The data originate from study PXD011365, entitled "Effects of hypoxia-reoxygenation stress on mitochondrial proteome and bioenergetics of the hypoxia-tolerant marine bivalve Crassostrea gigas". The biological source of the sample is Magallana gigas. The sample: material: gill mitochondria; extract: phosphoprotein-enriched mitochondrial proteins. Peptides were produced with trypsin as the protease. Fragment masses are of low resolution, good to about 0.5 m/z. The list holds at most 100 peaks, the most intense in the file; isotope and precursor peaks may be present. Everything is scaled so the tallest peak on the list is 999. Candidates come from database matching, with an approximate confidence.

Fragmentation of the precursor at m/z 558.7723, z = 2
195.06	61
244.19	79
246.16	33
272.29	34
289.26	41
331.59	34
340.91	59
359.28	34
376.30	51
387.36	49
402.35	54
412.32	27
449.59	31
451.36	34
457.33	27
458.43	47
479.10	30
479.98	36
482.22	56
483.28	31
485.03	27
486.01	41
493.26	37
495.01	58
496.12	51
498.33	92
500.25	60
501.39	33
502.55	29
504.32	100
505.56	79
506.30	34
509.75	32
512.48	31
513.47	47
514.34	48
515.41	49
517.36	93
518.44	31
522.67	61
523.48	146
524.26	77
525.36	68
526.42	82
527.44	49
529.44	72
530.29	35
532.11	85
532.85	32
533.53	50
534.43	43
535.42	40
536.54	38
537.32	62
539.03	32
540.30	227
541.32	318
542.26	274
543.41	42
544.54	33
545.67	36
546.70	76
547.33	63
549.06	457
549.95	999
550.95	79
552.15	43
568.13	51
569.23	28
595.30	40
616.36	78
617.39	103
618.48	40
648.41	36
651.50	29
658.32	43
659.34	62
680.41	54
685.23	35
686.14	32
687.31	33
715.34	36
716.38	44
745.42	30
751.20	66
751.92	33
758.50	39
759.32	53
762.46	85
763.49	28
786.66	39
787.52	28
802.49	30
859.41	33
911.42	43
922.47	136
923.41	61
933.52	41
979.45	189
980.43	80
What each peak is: 195.06 (b2), 289.26 (y2), 402.35 (y3), 540.30 (a5), 549.06 (y4), 549.95 (prec-H2O++), 568.13 (b5), 648.41 (y5), 715.34 (b6), 762.46 (y6), 763.49 (y6 isotope), 922.47 (y7), 923.41 (y7 isotope), 979.45 (y8), 980.43 (y8 isotope)
First choice: HGC(+57.02)NVFINR [firm]
Mods: carbamidomethylation on C3 | Elemental formula: C47H73N17O13S | Explained intensity: 35% | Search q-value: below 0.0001 | Residues whose order the peaks leave open: N8-R9